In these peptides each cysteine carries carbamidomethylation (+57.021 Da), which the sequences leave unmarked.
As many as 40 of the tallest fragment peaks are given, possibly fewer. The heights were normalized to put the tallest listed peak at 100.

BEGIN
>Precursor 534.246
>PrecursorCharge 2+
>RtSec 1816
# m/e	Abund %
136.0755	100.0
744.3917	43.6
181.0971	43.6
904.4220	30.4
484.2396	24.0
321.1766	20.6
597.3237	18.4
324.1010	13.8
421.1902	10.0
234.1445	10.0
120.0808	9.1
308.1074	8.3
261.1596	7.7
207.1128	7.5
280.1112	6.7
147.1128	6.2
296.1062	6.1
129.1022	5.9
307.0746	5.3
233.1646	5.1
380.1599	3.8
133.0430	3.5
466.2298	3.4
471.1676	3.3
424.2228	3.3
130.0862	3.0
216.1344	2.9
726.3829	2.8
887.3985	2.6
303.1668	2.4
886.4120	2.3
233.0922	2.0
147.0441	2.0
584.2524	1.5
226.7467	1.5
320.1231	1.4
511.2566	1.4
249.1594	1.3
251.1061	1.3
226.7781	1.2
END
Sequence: YCFLYSSK
How sure: 0.99
Not ruled out: -
Share of listed intensity explained: 83% | Bonds covered: 7 of 7 | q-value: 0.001 | Protein match: Snake venom metalloproteinase (A0A1L8D646) | Protein positions: 562-569 | Observed mass: 1066.477 Da | Specificity: one end was not made by the enzyme
Assigned peaks: 120.08: F immonium, 129.10: y1-H2O, 130.09: y1-NH3, 133.04: C(cam) immonium, 136.08: Y immonium, 147.11: y1, 216.13: y2-H2O, 233.16: internal FL-CO, 234.14: y2, 261.16: internal FL, 280.11: internal CF-CO, 296.11: a2, 303.17: y3-H2O, 308.11: internal CF, 321.18: y3, 324.10: b2, 421.19: internal CFL, 424.22: internal FLY, 466.23: y4-H2O, 471.17: b3, 484.24: y4, 511.26: internal FLYS, 584.25: b4, 597.32: y5, 726.38: y6-H2O, 744.39: y6, 886.41: y7-H2O, 887.40: y7-NH3, 904.42: y7

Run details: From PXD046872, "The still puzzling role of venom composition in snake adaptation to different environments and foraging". Venoms from five sympatric pit viper species (Bothrocophias hyoprora, Bothrops taeniatus, Bothrops bilineatus smaragdinus, Bothrops brazili, Bothrops atrox) collected in the wild in the Amazon rainforest were compared. The aim was to see whether venom composition relates to arboreal versus terrestrial habitat or to species dispersal. Venom gland transcriptomes served as the database for shotgun proteomics of venoms pooled per species, each injected three times. Recorded for this sample: material: venom (pooled per species); extract: in-solution tryptic digest (FASP); setting: wild-caught, Amazon rainforest. For digestion, trypsin was used. Run on Orbitrap Exploris 480.